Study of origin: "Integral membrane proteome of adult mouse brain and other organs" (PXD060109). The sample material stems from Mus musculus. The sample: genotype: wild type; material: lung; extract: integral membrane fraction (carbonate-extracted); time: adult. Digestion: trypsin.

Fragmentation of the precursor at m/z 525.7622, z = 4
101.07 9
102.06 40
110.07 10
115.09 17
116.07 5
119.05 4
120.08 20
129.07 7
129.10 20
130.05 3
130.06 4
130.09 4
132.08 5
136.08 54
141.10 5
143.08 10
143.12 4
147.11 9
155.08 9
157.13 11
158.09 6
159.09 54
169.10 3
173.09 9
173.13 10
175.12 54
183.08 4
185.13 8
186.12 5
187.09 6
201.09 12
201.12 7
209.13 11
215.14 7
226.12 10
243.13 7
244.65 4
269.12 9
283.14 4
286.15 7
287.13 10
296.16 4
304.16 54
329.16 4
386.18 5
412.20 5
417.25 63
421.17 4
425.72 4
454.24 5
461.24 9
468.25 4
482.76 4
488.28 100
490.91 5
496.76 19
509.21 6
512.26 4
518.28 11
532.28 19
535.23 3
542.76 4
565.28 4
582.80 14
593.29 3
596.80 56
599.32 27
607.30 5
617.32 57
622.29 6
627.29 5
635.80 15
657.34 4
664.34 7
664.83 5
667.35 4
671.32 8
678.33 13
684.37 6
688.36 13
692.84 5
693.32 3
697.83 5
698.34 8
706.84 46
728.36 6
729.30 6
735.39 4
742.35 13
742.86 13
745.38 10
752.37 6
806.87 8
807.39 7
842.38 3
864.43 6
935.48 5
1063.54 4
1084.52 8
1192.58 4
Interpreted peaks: y1+ +R 175.12 | y2+ +E 304.16 | y3+ +L 417.25 | y3++ 209.13 | y4+ +A 488.28 | y4++ 244.65 | y5+ +E 617.32 | y6+ +A 688.36 | y7+ +G 745.38 | b2+ +AA 143.08 | b3+ +W 329.16 | b4+ +G 386.18 | b9+ 935.48 | b9++ 468.25 | b10++ +G 496.76 | b11+ +A 1063.54 | b11++ 532.28 | b12+ +E 1192.58 | b12++ 596.80 | b13++ +Y 678.33 | b14++ +G 706.84 | b15++ +A 742.35 | b16++ +E 806.87 | y1-NH3+ 158.09 | y2-H2O+ 286.15 | y2-NH3+ 287.13 | y5-H2O+ 599.32 | y7-NH3+ 728.36 | b14-H2O++ 697.83 | a2+ 115.09 | internal GA-CO 101.07 | internal GA 129.07 | internal AL-CO 157.13 | internal AE-CO 173.09 | internal AE-H2O 183.08 | internal AL 185.13 | internal GK 186.12 | internal AE 201.09 | internal LE-CO 215.14 | internal LE 243.13 | internal GAEY 421.17 | immonium E 102.06 | immonium H 110.07 | immonium Y 136.08 | immonium W 159.09 | b14-H2O++ M+1 698.34 | b15++ M+1 742.86
Peptide matches:
1. AAWGKIGGH[+57.0215]GAEYGAEALER 0.50
2. AAWGK[+57.0215]IGGHGAEYGAEALER 0.15
3. [+57.0215]-AAWGKIGGHGAEYGAEALER 0.05
4. something else 0.30
Localization is not certain.
Measured neutral mass: 2099.020 Da